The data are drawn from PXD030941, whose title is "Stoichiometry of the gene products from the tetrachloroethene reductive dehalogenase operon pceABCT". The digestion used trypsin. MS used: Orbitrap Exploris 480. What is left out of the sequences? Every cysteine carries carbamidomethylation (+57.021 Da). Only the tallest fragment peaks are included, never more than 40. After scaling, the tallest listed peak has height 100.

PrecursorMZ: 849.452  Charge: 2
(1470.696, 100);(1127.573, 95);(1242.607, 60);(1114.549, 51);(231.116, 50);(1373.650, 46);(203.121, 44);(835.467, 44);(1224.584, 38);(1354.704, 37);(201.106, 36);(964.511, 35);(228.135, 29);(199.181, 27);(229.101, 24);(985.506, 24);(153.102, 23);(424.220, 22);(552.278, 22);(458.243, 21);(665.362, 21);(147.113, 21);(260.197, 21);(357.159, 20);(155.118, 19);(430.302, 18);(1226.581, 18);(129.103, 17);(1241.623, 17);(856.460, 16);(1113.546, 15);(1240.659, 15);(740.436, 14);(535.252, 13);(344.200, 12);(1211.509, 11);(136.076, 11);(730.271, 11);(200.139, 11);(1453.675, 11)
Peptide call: VMINIYEGLLQYNK (prob. 99%)
Elemental formula: C78H124N18O22S | Calculated monoisotopic mass: 1696.8858 Da | Explained intensity: 46% | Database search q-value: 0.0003 | Order not shown by the fragments: V1-M2, G8-L9, Y12-N13
Annotated peaks: y1 at 147.113, y3 at 424.220, y4 at 552.278, y5 at 665.362, y7 at 835.467, y8 at 964.511, y9 at 1127.573, y10 at 1240.659, y11 at 1354.704, b2 at 231.116, b3 at 344.200, b4 at 458.243, y1-H2O at 129.103, y4-NH3 at 535.252, a2 at 203.121, IN-CO internal at 200.139, IN internal at 228.135, Imm-Y at 136.076